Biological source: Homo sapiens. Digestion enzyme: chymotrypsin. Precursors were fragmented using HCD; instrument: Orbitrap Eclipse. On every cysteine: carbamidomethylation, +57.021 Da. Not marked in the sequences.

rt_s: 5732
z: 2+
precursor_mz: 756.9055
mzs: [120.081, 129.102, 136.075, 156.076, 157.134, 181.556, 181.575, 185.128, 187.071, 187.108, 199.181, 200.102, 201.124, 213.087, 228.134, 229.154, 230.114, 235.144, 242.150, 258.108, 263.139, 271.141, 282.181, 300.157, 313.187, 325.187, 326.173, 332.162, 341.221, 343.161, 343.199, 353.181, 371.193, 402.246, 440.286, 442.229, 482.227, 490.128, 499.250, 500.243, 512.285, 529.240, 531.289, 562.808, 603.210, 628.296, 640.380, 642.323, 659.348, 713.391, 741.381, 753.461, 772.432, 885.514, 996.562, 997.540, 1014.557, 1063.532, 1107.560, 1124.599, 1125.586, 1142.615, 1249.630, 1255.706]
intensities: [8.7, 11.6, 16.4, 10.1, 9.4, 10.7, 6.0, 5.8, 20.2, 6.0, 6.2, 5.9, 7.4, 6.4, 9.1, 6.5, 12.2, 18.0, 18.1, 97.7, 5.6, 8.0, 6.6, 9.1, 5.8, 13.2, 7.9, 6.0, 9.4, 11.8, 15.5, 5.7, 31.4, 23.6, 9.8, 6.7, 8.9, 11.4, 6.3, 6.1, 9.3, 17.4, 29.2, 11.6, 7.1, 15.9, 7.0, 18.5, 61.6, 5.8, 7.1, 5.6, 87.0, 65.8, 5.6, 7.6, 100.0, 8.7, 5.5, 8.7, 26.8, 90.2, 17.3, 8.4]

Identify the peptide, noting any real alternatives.
ADALQEIIQERNL (prob. 0.99)

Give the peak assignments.
m/z 1014.557: y8
m/z 258.108: b3
m/z 1142.615: y9
m/z 772.432: y6
m/z 885.514: y7
m/z 659.348: y5
m/z 371.193: b4
m/z 531.289: y4
m/z 1125.586: y9-NH3
m/z 402.246: y3
m/z 187.071: b2
m/z 642.323: y5-NH3
m/z 242.150: internal-LQ
m/z 628.296: b6
m/z 343.199: a4
m/z 230.114: a3
m/z 562.808: y9-H2O 2+
m/z 157.134: internal-AL-CO
m/z 300.157: internal-DAL
m/z 228.134: y2-H2O
m/z 482.227: b5-NH3
m/z 1124.599: y9-H2O
m/z 1255.706: y10
m/z 997.540: y8-NH3
m/z 741.381: b7
m/z 442.229: internal-ALQE
m/z 499.250: b5
m/z 313.187: internal-ALQ
m/z 185.128: internal-AL
m/z 353.181: b4-H2O

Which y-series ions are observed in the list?
y3, y4, y5, y6, y7, y8, y9 and y10.

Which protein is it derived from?
Sulfide:quinone oxidoreductase, mitochondrial (SQOR, Q9Y6N5), residues 243 to 255.

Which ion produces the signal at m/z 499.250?
m/z 499.250 = b5; the first 5 residues (ADALQ), charge 1+.

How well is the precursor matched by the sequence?
Compared with the calculated m/z (756.9045), the error amounts to +1.4 ppm.